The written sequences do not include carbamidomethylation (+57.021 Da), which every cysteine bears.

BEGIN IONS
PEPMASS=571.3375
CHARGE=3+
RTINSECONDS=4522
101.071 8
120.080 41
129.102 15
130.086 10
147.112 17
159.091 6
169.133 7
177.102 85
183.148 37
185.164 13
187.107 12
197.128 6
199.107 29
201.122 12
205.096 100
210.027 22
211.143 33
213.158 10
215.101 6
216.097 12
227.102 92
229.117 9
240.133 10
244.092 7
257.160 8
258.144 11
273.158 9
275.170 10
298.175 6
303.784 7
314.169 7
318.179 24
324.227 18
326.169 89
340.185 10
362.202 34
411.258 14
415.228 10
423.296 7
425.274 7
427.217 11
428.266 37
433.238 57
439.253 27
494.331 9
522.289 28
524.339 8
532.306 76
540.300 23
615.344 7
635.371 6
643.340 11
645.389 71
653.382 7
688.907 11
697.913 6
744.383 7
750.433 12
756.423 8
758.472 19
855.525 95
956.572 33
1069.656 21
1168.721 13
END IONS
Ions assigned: y1 +K at 147.112, y2 +Q at 275.170, y3 +S at 362.202, y4 +A at 433.238, y5 +V at 532.306, y6 +I at 645.389, y7 +L at 758.472, y8 +P at 855.525, y8^2 at 428.266, y9 +T at 956.572, y10 +L at 1069.656, y11 +V at 1168.721, y13^2 +PE at 697.913, b2 +GF at 205.096, b3 +L at 318.179, b4 +P at 415.228, b6 +EV at 643.340, b7 +L at 756.423, y1-H2O at 129.102, y1-NH3 at 130.086, y2-H2O at 257.160, y2-NH3 at 258.144, y13-H2O^2 at 688.907, a2 at 177.102, a6 at 615.344, internal-LP-CO at 183.148, internal-VL-CO at 185.164, internal-TP at 199.107, internal-EV-CO at 201.122, internal-LP at 211.143, internal-VL at 213.158, internal-SQ at 216.097, internal-PE at 227.102, internal-EV at 229.117, internal-PLI at 324.227, internal-PEV at 326.169, internal-LPE at 340.185, internal-VLTP at 411.258, internal-PLIV at 423.296, internal-LTPL at 425.274, internal-LPEV at 439.253, internal-PLIVA at 494.331, internal-PEVLT at 540.300, imm(Q) at 101.071, imm(F) at 120.080
Proposed sequence: GFLPEVLTPLIVASQK
Assignment confidence: very strong, 99%
Modifications: none; Formula: C81H134N18O22; Mass error: -0.8 ppm; Share of listed intensity explained: 87%; Residues the ladder does not order: G1-F2

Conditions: Species of origin: Actinia fragacea. Proteome survey of the sea anemone Actinia fragacea, comparing the venomous nematocyst extract with four tissues (acrorhagi, tentacles, mesenteric filaments, column) and mucus secretion. Nematocysts were isolated from pooled tentacles of specimen batches, and tissues and mucus were dissected from three specimens, to catalogue toxins, antimicrobial peptides and other bioactive proteins. Recorded for this sample: extract: SDT buffer protein extract, trypsin digest. Cleavage enzyme: trypsin. Acquisition: HCD on Q Exactive HF.